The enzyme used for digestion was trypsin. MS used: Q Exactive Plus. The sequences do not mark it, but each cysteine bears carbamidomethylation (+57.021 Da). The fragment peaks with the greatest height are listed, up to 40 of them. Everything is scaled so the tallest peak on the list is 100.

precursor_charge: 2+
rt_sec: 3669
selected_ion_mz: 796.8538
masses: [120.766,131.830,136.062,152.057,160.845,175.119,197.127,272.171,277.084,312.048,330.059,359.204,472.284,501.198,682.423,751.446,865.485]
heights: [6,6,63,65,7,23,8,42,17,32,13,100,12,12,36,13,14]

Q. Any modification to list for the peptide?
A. Yes, it carries cyclisation to pyroglutamate on the N-terminus, oxidation on M4 and phosphorylation on S7.

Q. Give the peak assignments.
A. 175.119 (y1), 272.171 (y2), 359.204 (y3), 472.284 (y4), 682.423 (y6), 501.198 (b4), 751.446 (y7-H3PO4), 865.485 (y8-H3PO4), 197.127 (a2), 277.084 (internal EM[+15.9949])

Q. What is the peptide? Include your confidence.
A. [-17.0265]-QLEM[+15.9949]ENS[+79.9663]PLLSPR
Est. probability: 99%
Runners-up: none found

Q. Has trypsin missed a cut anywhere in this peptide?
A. No missed cleavages.

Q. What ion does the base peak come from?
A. m/z 359.204, ion y3, the last 3 residues (SPR), charge 1+.